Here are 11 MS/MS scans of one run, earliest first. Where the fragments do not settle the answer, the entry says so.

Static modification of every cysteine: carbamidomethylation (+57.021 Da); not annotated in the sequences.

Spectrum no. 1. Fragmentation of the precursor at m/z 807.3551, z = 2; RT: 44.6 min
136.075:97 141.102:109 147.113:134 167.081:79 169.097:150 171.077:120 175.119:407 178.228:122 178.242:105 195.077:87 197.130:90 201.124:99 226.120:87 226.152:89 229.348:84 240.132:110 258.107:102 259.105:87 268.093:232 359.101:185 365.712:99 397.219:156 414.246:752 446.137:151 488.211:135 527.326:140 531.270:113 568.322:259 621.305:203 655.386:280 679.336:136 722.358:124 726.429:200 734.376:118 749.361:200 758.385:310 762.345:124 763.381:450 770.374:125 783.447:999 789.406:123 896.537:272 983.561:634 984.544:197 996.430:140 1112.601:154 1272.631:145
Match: S(+79.97)SSCESLGAQLPAAR
Conf.: 0.45
Next best: SS(+79.97)SCESLGAQLPAAR 0.30; SSS(+79.97)CESLGAQLPAAR 0.20
Assignments under the best match:
  783.45 y8
  414.25 y4
  983.56 y10
  175.12 y1
  655.39 y6
  896.54 y9
  726.43 y7
  397.22 y4-NH3
  1112.60 y11
  169.10 int PA
  1272.63 y12
  527.33 y5
  240.13 int PAA
  141.10 int PA-CO
  201.12 int SL

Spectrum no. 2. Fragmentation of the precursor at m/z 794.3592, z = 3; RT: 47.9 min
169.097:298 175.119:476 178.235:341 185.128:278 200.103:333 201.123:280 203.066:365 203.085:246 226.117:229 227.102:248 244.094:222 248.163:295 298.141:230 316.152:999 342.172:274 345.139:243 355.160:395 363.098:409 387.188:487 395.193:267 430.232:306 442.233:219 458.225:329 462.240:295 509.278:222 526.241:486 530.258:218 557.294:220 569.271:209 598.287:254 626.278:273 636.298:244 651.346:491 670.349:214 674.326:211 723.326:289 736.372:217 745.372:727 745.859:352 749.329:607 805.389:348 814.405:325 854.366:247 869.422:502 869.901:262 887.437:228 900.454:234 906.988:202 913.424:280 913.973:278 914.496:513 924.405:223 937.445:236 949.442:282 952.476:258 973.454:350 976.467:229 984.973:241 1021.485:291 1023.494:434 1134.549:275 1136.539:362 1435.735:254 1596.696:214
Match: SDIAAAQQSGMSLSNS(+79.97)KVMM(+15.99)TK
Conf.: 0.45
Next best: SDIAAAQQSGMSLS(+79.97)NSKVMM(+15.99)TK 0.30; SDIAAAQQSGMS(+79.97)LSNSKVMM(+15.99)TK 0.05
Assignments under the best match:
  316.15 b3
  387.19 b4
  526.24 y4
  1023.49 y9-H3PO4
  203.07 b2
  458.23 b5
  430.23 a5
  462.24 y4-CH4SO
  248.16 y2
  913.42 y17-H3PO4++
  395.19 y3
  854.37 y15-NH3++
  298.14 b3-H2O
  736.37 y6-NH3
  1596.70 y14

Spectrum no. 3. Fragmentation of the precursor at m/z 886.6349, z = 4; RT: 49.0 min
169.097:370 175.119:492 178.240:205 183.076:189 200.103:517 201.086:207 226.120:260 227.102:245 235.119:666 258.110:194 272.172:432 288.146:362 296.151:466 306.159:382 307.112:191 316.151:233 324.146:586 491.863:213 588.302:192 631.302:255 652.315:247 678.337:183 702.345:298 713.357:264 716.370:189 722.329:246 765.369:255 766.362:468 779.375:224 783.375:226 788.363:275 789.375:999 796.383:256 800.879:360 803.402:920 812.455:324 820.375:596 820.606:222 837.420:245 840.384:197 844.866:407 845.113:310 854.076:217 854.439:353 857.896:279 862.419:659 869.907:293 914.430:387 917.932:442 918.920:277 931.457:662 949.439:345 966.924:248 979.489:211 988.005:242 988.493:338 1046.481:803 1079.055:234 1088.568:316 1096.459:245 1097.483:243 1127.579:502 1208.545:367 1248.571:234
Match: APHWTS(+79.97)ASLTEAAAHPHS(+79.97)PEMKDQGGAGEGLSR
Conf.: 0.50
Next best: APHWTSAS(+79.97)LTEAAAHPHS(+79.97)PEMKDQGGAGEGLSR 0.25; APHWT(+79.97)SASLTEAAAHPHS(+79.97)PEMKDQGGAGEGLSR 0.10; APHWTSASLT(+79.97)EAAAHPHS(+79.97)PEMKDQGGAGEGLSR 0.05
Assignments under the best match:
  803.40 y9
  1046.48 y11
  931.46 y10
  820.38 b8-H3PO4
  175.12 y1
  766.36 y15++
  917.93 y18-H3PO4++
  914.43 y10-NH3
  306.16 b3
  169.10 b2
  288.15 b3-H2O
  800.88 y16-H3PO4++
  966.92 y18++
  1097.48 y21-H2O++
  258.11 int AGE

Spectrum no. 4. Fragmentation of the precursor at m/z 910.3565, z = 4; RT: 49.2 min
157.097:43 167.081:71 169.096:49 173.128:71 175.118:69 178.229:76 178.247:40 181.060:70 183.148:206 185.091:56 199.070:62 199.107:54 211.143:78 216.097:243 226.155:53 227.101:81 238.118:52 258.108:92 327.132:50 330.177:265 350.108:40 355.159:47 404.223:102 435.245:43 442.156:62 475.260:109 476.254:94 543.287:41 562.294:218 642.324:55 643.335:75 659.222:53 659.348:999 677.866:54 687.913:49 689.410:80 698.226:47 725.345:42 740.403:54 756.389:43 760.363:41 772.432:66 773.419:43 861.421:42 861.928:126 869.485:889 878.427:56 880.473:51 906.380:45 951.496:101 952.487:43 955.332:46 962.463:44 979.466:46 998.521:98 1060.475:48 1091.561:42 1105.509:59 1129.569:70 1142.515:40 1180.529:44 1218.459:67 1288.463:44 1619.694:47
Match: SQS(+79.97)ELDDQHDYDS(+79.97)VASDEDTDQEPLPSAGATR
Conf.: 0.25
Next best: SQS(+79.97)ELDDQHDYDSVAS(+79.97)DEDTDQEPLPSAGATR 0.15; SQSELDDQHDYDS(+79.97)VAS(+79.97)DEDTDQEPLPSAGATR 0.10; SQS(+79.97)ELDDQHDY(+79.97)DSVASDEDTDQEPLPSAGATR 0.10
Assignments under the best match:
  659.35 y7
  869.49 y9
  330.18 y7++
  216.10 b2
  562.29 y6
  183.15 int PL-CO
  475.26 y5
  404.22 y4
  998.52 y10
  258.11 int QE
  227.10 int EP
  211.14 int PL
  167.08 int PS-H2O
  175.12 y1
  772.43 y8
  199.07 b2-NH3
  185.09 int PS
  642.32 y7-NH3
  199.11 int EP-CO
  355.16 int QEP
  157.10 int PS-CO
  435.25 y9++

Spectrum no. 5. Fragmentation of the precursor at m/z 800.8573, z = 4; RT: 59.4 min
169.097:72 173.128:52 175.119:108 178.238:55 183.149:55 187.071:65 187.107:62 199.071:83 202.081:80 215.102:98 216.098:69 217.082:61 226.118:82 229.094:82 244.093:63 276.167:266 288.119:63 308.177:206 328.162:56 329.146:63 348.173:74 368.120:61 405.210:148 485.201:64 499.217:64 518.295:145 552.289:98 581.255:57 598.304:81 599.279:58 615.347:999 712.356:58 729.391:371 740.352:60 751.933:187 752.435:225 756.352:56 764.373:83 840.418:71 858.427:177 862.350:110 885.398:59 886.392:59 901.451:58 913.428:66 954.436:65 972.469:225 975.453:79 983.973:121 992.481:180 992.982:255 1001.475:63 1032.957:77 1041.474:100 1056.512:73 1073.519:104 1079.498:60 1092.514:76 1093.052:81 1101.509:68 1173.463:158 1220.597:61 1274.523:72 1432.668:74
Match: VDNSSLTGESEPQTRS(+79.97)PDFTNENPLETR
Conf.: 0.80
Next best: VDNSSLTGESEPQT(+79.97)RSPDFTNENPLETR 0.10
Assignments under the best match:
  615.35 y5
  729.39 y6
  276.17 y2
  992.98 y17-H3PO4++ iso1
  972.47 y8
  308.18 y5++
  992.48 y17-H3PO4++
  858.43 y7
  405.21 y3
  518.30 y4
  175.12 y1
  1073.52 y9
  1041.47 y17++
  215.10 b2
  199.07 int ES-H2O
  226.12 int PQ
  202.08 int NS
  1032.96 y17-NH3++
  1432.67 y12
  840.42 y7-H2O
  216.10 int TN
  187.07 int GE
  485.20 b5-H2O
  244.09 int NE
  329.15 b3
  288.12 int TGE
  187.11 a2
  1220.60 y10
  217.08 int ES
  886.39 b9-NH3
  885.40 b9-H2O
  712.36 y6-NH3
  756.35 b8-H2O

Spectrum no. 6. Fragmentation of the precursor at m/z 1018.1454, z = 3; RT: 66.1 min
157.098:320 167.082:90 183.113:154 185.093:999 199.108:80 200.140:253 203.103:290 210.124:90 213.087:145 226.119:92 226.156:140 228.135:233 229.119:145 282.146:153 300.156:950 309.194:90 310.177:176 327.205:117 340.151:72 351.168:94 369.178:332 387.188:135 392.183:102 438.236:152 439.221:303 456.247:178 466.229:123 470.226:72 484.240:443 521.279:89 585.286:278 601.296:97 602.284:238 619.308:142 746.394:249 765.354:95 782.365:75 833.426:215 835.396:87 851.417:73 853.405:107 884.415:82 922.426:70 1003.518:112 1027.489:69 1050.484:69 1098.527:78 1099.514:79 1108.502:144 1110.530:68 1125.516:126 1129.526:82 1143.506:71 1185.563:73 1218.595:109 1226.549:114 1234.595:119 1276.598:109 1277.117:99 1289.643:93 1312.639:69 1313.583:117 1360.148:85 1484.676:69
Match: QVVEYYASQGIS(+79.97)PGAPRPSTPAMTPSPSP
Conf.: 0.60
Next best: QVVEYYASQGISPGAPRPST(+79.97)PAMTPSPSP 0.20; QVVEYYASQGISPGAPRPS(+79.97)TPAMTPSPSP 0.10
Assignments under the best match:
  185.09 y2-H2O
  300.16 y3
  484.24 y5
  369.18 y4-H2O
  439.22 b4-NH3
  203.10 y2
  585.29 y6
  200.14 a2
  602.28 b5-NH3
  228.14 b2
  456.25 b4
  310.18 b3-NH3
  282.15 y3-H2O
  438.24 b4-H2O
  229.12 int VE
  1108.50 b10-NH3
  619.31 b5
  387.19 y4
  1125.52 b10
  466.23 y5-H2O
  327.21 b3
  1276.60 b24-NH3++
  853.41 b7
  392.18 int VEY
  601.30 b5-H2O
  765.35 b6-NH3
  226.12 int PGA
  210.12 b2-H2O
  309.19 b3-H2O
  835.40 b7-H2O
  884.42 y9
  199.11 int TP
  782.37 b6
  1185.56 b23-H3PO4++
  922.43 b8-H2O
  1050.48 b9-H2O

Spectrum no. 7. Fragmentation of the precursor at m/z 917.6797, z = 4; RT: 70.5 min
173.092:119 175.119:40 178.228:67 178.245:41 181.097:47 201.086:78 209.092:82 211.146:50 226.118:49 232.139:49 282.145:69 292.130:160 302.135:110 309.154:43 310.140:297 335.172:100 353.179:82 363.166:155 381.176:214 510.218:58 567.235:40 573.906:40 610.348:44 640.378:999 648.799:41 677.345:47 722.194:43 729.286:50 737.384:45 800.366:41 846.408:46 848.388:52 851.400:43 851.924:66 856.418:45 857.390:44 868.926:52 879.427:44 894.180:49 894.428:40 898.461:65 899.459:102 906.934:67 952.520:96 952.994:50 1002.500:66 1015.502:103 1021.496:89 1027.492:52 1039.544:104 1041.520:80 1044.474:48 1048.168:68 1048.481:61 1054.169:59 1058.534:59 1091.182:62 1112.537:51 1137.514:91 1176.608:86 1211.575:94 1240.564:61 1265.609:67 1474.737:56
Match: (-17.03)-QPTAEGSGSDTHSVESLTAQNLSLHSGTAT(+79.97)PPLTGR
Conf.: 0.65
Next best: (-17.03)-QPTAEGSGSDTHSVESLTAQNLSLHSGT(+79.97)ATPPLTGR 0.25
Assignments under the best match:
  640.38 y6
  310.14 b3
  381.18 b4
  292.13 b3-H2O
  363.17 b4-H2O
  173.09 int TA
  302.14 int TAE
  1039.54 y11-H3PO4
  952.52 y10-H3PO4
  1137.51 y11
  1176.61 y12-H3PO4
  353.18 a4
  209.09 b2
  201.09 int AE
  282.15 a3
  906.93 y17-NH3++
  510.22 b5
  232.14 y2
  181.10 a2
  567.24 b6
  175.12 y1

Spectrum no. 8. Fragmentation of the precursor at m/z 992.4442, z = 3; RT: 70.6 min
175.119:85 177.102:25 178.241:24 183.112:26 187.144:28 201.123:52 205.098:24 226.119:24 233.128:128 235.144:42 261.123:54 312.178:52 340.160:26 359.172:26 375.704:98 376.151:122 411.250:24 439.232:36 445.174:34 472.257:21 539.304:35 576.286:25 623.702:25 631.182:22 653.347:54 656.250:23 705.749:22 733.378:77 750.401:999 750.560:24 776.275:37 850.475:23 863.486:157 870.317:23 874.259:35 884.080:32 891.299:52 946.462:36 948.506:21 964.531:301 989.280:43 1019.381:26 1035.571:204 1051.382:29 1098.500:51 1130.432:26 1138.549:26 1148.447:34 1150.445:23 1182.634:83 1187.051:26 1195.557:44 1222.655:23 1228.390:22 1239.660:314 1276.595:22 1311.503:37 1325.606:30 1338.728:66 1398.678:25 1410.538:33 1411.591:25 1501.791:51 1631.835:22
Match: LDPYDS(+79.97)SEDDKEYVGFATLPNQVHR
Conf.: 0.50
Next best: LDPYDSS(+79.97)EDDKEYVGFATLPNQVHR 0.35; LDPY(+79.97)DSSEDDKEYVGFATLPNQVHR 0.10
Assignments under the best match:
  750.40 y6
  1239.66 y11
  964.53 y8
  1035.57 y9
  863.49 y7
  233.13 int PY-CO
  376.15 int DPY
  375.70 y6++
  175.12 y1
  1182.63 y10
  733.38 y6-NH3
  1338.73 y12
  261.12 int PY
  653.35 y5
  312.18 y2
  201.12 a2
  1501.79 y13
  439.23 int PNQV
  539.30 y4
  340.16 int PNQ
  177.10 int GF-CO
  576.29 int PNQVH
  205.10 int GF
  411.25 y3
  1276.60 y22-H3PO4++

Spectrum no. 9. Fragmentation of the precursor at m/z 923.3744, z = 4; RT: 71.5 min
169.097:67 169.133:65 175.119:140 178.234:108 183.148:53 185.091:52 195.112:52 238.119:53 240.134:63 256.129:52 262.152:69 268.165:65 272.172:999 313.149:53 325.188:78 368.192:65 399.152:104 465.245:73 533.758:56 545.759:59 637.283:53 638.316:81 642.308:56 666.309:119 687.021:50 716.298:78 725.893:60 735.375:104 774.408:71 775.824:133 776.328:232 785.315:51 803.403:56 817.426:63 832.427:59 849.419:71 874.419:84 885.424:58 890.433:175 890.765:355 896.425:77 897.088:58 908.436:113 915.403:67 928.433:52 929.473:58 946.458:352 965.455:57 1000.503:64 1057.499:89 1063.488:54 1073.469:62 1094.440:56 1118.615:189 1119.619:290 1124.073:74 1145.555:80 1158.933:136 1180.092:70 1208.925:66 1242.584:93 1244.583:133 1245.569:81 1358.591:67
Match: DPGEPAVLEGPTLPCCYGRGEEES(+79.97)EEDSYDPR
Conf.: 0.55
Next best: DPGEPAVLEGPTLPCCYGRGEEESEEDS(+79.97)YDPR 0.25
Assignments under the best match:
  272.17 y2
  175.12 y1
  1158.93 y19-H3PO4++
  666.31 b7
  908.44 b9
  399.15 b4
  638.32 a7
  1145.56 b12-H2O
  268.17 int PAV
  965.46 b10
  238.12 int GPT-H2O
  256.13 int GPT
  185.09 a2

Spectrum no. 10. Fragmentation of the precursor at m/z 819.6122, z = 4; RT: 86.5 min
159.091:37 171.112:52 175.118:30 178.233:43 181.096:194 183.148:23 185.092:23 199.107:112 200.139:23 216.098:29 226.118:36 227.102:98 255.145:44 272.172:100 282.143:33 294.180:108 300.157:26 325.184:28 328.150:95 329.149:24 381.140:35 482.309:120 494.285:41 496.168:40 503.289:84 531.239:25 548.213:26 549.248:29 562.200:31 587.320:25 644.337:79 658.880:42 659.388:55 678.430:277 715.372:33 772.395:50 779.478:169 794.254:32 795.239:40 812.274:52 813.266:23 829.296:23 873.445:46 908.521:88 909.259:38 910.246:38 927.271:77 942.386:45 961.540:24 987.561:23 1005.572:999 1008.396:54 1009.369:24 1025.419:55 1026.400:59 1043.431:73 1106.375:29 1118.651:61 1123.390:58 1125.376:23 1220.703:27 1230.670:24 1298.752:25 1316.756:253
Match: SGAWFFGS(+79.97)GPQQPSQDGTLSDTATGAGSEVPR
Conf.: 0.20
Next best: SGAWFFGSGPQQPSQDGTLS(+79.97)DTATGAGSEVPR 0.20; SGAWFFGSGPQQPSQDGTLSDT(+79.97)ATGAGSEVPR 0.20; SGAWFFGSGPQQPS(+79.97)QDGTLSDTATGAGSEVPR 0.15
Assignments under the best match:
  272.17 y2
  644.34 y6
  772.40 y8
  873.45 y9
  255.15 y2-NH3
  159.09 imm. W
  715.37 y7
  175.12 y1
  216.10 b3
  549.25 b5
  531.24 b5-H2O
  587.32 y5

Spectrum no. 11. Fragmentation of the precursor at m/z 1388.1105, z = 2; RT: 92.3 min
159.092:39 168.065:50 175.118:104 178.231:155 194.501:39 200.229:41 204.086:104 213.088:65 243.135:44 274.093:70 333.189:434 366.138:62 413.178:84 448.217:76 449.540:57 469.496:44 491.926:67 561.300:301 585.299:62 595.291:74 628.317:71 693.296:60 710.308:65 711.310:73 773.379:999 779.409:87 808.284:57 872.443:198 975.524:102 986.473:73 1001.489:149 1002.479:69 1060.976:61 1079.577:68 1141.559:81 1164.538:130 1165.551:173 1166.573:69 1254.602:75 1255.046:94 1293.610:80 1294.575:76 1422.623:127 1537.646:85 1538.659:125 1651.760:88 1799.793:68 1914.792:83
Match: GLPSNNS(+79.97)LDFLDEEYEVPDLDGTR
Conf.: 0.55
Next best: GLPS(+79.97)NNSLDFLDEEYEVPDLDGTR 0.35
Assignments under the best match:
  773.38 y7
  333.19 y3
  561.30 y5
  872.44 y8
  1165.55 y10 iso1
  1001.49 y9
  1164.54 y10
  1422.62 y12
  1538.66 y13 iso1
  175.12 y1
  1537.65 y13
  413.18 int PSNN
  1293.61 y11
  448.22 y4
  213.09 int PD

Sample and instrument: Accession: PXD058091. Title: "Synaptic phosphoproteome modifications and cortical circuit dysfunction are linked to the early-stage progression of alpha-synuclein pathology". The biological material was derived from Mus musculus. Recorded for this sample: strain: C57; material: sensorimotor cortex homogenate; treatment: alpha-synuclein preformed fibrils; time: 3 months post-injection; extract: phosphopeptide enrichment (PolyMAC). Proteolytic enzyme: trypsin. Which instrument and fragmentation? Orbitrap Fusion Lumos and HCD.